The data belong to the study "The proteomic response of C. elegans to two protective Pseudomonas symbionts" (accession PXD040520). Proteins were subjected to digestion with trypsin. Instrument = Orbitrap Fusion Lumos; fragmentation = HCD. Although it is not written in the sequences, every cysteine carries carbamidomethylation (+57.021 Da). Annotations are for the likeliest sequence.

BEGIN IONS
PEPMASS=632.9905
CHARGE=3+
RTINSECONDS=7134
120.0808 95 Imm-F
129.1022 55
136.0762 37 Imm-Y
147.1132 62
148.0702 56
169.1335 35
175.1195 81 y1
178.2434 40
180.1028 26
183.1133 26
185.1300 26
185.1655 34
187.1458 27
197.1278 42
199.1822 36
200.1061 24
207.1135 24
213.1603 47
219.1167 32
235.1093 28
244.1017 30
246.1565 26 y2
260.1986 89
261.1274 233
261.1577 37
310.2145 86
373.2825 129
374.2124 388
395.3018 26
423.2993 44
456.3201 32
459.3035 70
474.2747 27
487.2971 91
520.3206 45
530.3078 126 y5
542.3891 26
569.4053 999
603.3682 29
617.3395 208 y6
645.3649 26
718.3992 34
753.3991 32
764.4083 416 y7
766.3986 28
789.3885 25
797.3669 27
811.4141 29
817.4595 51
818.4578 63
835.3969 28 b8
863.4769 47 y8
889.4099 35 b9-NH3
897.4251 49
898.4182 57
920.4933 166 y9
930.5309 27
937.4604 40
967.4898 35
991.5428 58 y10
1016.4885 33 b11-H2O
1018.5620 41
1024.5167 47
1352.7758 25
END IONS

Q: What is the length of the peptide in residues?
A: Residue count: 19.

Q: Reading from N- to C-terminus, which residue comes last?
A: That is arginine (R).

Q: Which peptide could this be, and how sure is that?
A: ANNTTYGLAAGVFSGNLAR [high, 99%]

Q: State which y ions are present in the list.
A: y1, y2, y5, y6, y7, y8, y9 and y10.

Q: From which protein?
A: Aldehyde dehydrogenase domain-containing protein (alh-12, Q7Z1Q3), residues 416 to 434.

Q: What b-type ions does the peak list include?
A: b8.

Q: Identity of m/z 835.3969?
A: The annotation at m/z 835.3969 is b8, which stands for the first 8 residues (ANNTTYGL), charge 1+.